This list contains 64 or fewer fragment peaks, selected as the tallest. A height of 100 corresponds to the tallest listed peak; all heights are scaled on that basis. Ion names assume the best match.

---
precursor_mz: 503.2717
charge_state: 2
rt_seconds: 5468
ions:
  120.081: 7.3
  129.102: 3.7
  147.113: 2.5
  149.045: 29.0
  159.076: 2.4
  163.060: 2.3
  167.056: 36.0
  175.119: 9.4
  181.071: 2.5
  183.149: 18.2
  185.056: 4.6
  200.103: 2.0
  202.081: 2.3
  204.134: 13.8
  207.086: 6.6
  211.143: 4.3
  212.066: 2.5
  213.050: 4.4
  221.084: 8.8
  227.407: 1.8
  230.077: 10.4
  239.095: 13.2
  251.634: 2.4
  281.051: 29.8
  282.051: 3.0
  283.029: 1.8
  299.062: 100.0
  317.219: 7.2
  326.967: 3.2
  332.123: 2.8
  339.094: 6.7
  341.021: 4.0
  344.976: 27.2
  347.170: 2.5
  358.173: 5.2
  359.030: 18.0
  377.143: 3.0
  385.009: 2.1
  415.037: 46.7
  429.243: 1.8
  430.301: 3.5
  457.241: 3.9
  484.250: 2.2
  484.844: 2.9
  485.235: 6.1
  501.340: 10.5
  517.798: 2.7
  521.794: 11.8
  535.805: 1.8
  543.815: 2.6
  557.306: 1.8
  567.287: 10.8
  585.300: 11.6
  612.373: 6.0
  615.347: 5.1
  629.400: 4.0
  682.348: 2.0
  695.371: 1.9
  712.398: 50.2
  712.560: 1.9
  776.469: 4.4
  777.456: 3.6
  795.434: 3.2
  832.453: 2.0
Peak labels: {"y1 +K": 147.11, "y2 +G": 204.13, "y3 +L": 317.22, "y4 +L": 430.30, "y5 +A": 501.34, "y6 +Q": 629.40, "y7 +F": 776.47, "b2 +DN": 230.08, "b3 +F": 377.14, "y1-H2O": 129.10, "y6-NH3": 612.37, "b2-H2O": 212.07, "b2-NH3": 213.05, "a2": 202.08, "F immonium": 120.08}
Possible identities:
#1 DNFQALLGK, probability 90%
Chemical formula: C45H72N12O14 | Calculated mass: 1004.5291 Da | Bond coverage: 7 of 8 | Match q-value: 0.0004 | Measured neutral mass: 1004.529 Da

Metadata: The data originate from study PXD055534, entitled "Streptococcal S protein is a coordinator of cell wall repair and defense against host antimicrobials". The analysed material came from Streptococcus pneumoniae D39. Sample details: strain: D39; material: cell lysate; medium: C+Y medium; time: exponential phase (OD600 0.2); extract: GFP-Trap pull-down. The digesting enzyme was trypsin. Instrument of acquisition: Orbitrap Exploris 480.